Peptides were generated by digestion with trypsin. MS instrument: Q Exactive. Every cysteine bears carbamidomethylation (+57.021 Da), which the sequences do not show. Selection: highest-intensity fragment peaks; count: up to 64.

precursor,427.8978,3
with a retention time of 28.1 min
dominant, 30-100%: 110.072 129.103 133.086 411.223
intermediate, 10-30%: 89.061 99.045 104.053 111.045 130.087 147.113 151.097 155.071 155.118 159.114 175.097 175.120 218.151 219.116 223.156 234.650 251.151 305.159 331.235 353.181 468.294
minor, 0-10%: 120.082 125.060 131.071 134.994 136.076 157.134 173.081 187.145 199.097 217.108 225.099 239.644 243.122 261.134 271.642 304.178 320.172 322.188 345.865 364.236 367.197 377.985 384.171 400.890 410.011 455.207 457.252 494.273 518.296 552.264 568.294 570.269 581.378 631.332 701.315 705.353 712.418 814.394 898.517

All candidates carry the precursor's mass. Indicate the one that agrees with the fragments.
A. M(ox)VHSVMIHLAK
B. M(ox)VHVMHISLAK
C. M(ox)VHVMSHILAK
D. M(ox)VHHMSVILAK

A

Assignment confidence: confident
Fragment annotation: 147.113 -> y1+, 218.151 -> y2+, 331.235 -> y3+, 468.294 -> y4+, 234.650 -> y4++, 581.378 -> y5+, 712.418 -> y6+, 898.517 -> y8+, 518.296 -> y9++, 345.865 -> y9+++, 384.171 -> b3+, 570.269 -> b5+, 701.315 -> b6+, 814.394 -> b7+, 568.294 -> b10++, 129.103 -> y1-H2O+, 130.087 -> y1-NH3+, 320.172 -> b3-CH4SO+, 552.264 -> b5-H2O+, 219.116 -> a2+, 322.188 -> HLA internal, 364.236 -> IHL internal, 455.207 -> HSVM internal, 104.053 -> imm M, 110.072 -> imm H